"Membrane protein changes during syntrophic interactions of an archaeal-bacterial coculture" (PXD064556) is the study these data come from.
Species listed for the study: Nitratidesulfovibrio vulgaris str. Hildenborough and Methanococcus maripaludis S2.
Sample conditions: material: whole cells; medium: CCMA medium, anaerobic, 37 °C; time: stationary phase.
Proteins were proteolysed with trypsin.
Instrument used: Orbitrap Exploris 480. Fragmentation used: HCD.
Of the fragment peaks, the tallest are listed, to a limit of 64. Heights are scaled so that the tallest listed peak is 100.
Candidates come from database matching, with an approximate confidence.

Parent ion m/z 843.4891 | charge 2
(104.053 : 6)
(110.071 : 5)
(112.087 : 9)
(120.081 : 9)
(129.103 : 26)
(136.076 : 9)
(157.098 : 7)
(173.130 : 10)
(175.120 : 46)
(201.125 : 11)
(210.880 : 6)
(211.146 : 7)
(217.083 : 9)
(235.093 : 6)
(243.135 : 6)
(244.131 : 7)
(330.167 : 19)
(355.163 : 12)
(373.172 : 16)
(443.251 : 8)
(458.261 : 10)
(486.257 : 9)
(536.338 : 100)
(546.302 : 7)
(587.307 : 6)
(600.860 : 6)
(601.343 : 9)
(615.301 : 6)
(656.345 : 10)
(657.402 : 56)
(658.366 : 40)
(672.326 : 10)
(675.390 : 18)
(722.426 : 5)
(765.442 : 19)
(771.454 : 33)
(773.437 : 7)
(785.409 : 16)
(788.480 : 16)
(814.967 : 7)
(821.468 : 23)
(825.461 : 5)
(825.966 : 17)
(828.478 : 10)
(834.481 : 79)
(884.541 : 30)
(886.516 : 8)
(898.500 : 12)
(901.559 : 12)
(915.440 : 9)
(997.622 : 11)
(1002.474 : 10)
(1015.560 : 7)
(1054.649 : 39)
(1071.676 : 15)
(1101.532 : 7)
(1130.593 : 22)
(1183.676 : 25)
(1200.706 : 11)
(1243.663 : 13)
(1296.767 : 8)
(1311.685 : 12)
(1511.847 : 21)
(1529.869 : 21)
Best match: GVSELEGLLLGSVTRR
Reliability: firm, 99%
Formula: C72H128N22O24; Calculated monoisotopic mass: 1684.9472 Da; Error: +9.8 ppm; Matched intensity: 78%; Measured neutral mass: 1684.964 Da; Order taken from the database: G11-R15
Interpreted peaks:
y(10)²⁺ 536.338
prec-H2O²⁺ 834.481
y(12)²⁺ 657.402
y(1) 175.120
y(6)-NH3 658.366
y(10)-NH3 1054.649
y(7)-NH3 771.454
y(8)-NH3 884.541
a(2) 129.103
y(11)-NH3 1183.676
b(15) 1511.847
y(14) 1529.869
y(14)²⁺ 765.442
int SEL 330.167
y(6) 675.390
y(7) 788.480
b(8) 785.409
b(4) 373.172
y(10) 1071.676
b(4)-H2O 355.163
b(9) 898.500
y(8) 901.559
int VT 201.125
y(9)-NH3 997.622
y(11) 1200.706
a(5) 458.261
int VT-CO 173.130
b(7) 672.326
int SE 217.083
y(5)-NH3 601.343
imm(R-NH3) 112.087
b(5) 486.257
y(12)-NH3 1296.767
b(2) 157.098
b(3) 244.131
y(15)²⁺ 814.967
b(6) 615.301
y(11)²⁺ 600.860
int EL 243.135
a(6) 587.307